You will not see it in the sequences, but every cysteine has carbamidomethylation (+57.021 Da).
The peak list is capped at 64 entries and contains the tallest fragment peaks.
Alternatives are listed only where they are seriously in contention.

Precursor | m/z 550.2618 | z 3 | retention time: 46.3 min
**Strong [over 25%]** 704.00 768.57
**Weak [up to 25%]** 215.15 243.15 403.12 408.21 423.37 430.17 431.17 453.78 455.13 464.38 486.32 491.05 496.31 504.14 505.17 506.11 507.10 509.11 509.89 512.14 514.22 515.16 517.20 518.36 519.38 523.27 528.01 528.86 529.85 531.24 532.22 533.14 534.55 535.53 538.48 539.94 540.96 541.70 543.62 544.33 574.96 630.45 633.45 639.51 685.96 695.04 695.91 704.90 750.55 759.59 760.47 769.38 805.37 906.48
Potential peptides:
- IEEELETTAEYHGK [firm]
Modifications: none | Precursor error: +0.5 ppm | Cleavages seen: 6 of 13 | Protein's organism: Borreliella burgdorferi | Precursor neutral mass: 1647.764 Da
Fragment annotation:
704.00  y12++
768.57  y13++
695.04  y12-H2O++ or y12-NH3++
639.51  y11++
243.15  b2+
215.15  a2+
574.96  y10++
544.33  precursor-H2O+++
504.14  y4+
453.78  y8++
505.17  y4+ isotope

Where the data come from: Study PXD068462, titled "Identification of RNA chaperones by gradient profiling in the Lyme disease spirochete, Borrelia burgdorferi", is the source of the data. Organism: Borreliella burgdorferi. Sample conditions: run type: fraction series; strain: B31-5A4; material: cell lysate; medium: BSK-II medium; extract: glycerol gradient 10-40% fraction; fraction: fraction 4. Protease for the digest: trypsin. Instrument: LTQ Orbitrap Velos (fragmentation by CID). Fragment masses are of low resolution, good to about 0.5 m/z.